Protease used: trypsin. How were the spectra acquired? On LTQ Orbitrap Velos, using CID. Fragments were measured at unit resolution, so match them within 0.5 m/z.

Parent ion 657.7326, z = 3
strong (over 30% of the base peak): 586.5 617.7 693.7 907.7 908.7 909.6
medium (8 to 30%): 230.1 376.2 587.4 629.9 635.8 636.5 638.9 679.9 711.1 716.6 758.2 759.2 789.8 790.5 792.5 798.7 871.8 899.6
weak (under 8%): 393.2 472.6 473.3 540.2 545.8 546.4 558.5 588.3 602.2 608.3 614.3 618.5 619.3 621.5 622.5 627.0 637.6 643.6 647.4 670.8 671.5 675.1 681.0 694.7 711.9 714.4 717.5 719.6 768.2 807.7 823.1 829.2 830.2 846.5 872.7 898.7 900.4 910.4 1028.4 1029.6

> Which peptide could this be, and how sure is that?
(+229.16)-YFC(+125.05)LFK(+229.16)PLK(+229.16)
Conf.: high
Also possible: none found

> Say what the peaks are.
* 376.2 = y1 +K(+229.16)
* 586.5 = y3 +PL
* 716.6 = y7^2
* 393.2 = b1 +(+229.16)-Y
* 540.2 = b2 +F
* 768.2 = b3 +C(+125.05)
* 1028.4 = b5 +LF
* 693.7 = b6^2 +K(+229.16)
* 798.7 = b8^2 +PL
* 587.4 = y3+i

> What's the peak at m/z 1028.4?
m/z 1028.4 = b5; the first 5 residues (YFCLF), charge 1+.

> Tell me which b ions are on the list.
b1, b2, b3, b5, b6 and b8.

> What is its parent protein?
DnaJ homolog subfamily C member 16 (Dnajc16, Q80TN4), residues 705 to 713.